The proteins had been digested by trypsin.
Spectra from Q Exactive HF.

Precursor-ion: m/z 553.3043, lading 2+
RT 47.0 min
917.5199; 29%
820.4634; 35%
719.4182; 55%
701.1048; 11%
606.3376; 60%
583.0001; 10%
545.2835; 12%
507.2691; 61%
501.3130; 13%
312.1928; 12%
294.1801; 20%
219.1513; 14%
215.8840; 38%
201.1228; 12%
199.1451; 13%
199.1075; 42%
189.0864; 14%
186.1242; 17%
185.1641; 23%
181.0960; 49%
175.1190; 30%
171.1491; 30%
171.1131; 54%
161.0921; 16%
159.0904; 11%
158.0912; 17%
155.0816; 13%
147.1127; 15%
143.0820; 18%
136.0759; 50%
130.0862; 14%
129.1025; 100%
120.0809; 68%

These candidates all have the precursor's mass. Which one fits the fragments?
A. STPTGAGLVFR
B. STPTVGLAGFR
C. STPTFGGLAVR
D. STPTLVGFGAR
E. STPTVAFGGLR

STPTLVGFGAR, option D. The number of matched b and y ions is 5 for A, 5 for B, 5 for C, 7 for D and 5 for E.

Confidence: almost certain, 99%
Peaks accounted for:
mz,ion
120.0809,Imm-F
158.0912,y1-NH3
161.0921,a2
175.1190,y1
189.0864,b2
294.1801,internal PTL-H2O
312.1928,internal PTL
507.2691,y5
606.3376,y6
719.4182,y7
820.4634,y8
917.5199,y9